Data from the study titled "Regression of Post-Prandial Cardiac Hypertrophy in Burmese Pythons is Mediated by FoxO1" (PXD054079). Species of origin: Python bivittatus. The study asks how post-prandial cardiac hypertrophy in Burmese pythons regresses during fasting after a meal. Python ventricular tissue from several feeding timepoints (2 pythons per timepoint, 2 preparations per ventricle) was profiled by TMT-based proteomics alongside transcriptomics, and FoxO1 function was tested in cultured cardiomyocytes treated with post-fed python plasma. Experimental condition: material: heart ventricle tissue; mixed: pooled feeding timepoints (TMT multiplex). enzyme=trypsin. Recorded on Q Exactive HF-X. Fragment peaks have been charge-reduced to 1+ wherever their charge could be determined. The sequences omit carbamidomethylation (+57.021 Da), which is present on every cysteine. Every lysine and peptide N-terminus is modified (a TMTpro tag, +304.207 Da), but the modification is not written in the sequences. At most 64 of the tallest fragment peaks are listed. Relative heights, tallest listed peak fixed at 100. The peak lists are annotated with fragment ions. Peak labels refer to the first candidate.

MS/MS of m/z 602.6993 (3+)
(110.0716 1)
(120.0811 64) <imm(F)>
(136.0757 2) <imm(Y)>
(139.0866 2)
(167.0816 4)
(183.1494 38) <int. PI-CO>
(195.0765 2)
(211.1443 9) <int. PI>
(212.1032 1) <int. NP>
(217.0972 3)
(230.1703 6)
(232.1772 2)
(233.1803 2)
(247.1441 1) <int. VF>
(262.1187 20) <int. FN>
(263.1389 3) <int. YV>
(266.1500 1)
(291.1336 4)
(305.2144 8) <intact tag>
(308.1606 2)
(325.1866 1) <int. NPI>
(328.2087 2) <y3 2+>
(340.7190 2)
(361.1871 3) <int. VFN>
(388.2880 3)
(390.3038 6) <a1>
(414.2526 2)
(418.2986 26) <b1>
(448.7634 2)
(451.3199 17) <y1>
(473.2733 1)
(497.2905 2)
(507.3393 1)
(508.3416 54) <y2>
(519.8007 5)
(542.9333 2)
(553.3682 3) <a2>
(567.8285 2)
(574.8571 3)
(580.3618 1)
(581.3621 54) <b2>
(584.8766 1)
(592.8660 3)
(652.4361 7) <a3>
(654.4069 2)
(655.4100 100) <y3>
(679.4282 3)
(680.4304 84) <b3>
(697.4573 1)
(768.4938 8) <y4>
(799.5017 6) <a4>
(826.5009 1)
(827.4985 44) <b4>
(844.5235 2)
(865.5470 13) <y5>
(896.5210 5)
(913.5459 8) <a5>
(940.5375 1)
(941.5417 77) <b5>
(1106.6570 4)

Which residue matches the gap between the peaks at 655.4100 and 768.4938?
The peaks are 113.0838 apart, matching leucine or isoleucine (L/I) with residue mass 113.0841.

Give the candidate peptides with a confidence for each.
LYVFNPIFGK
Probability: 0.99

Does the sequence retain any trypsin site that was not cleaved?
The peptide contains none.

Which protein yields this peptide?
ER membrane protein complex subunit 1 (EMC1, A0A9F2R5J4), residues 556 to 565.

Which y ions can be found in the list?
y1, y2, y3, y4 and y5.